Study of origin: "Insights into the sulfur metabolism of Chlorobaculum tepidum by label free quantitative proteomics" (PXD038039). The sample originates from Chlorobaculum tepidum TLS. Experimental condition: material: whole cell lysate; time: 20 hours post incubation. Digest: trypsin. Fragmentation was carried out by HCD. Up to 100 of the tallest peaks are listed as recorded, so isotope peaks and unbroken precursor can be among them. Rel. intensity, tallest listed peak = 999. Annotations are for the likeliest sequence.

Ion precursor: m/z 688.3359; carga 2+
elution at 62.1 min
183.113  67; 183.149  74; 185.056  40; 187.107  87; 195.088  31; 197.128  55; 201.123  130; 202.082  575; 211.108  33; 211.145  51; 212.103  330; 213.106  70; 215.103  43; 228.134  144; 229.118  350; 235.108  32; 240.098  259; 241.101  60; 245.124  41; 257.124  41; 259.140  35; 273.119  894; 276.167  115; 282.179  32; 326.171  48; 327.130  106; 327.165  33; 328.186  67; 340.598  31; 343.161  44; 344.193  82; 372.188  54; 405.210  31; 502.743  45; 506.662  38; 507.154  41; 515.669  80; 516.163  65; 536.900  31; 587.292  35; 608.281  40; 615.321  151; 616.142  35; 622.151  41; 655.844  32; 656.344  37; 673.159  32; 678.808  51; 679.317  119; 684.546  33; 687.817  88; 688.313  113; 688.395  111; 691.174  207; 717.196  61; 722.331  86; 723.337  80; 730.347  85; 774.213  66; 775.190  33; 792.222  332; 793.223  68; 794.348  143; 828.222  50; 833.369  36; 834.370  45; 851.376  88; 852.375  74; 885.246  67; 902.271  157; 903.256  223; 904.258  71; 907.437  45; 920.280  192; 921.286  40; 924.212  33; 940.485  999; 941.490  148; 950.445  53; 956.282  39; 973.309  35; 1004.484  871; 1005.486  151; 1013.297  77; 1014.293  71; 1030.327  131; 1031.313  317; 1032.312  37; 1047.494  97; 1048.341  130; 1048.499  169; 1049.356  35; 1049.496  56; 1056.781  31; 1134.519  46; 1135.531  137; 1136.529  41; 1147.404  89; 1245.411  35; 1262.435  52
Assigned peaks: 185.06 is b2-NH3, 202.08 is b2, 245.12 is a3, 273.12 is b3, 326.17 is int(PLD), 344.19 is a4, 372.19 is b4, 502.74 is y9 2+, 608.28 is y5, 615.32 is y6-CH4SO, 679.32 is y6, 730.35 is y7-CH4SO, 794.35 is y7, 907.44 is y8, 940.49 is y9-CH4SO, 941.49 is y9-CH4SO iso1, 1004.48 is y9, 1005.49 is y9 iso1
Sequence: SNAVPLDASAM[Oxidation]QR
Posterior probability: 99%
Molecular formula: C55H94N18O21S | Taxon: Chlorobaculum tepidum | Precursor neutral mass: 1374.657 Da | Order not fixed by the main ion series: S1-N2, S9-R13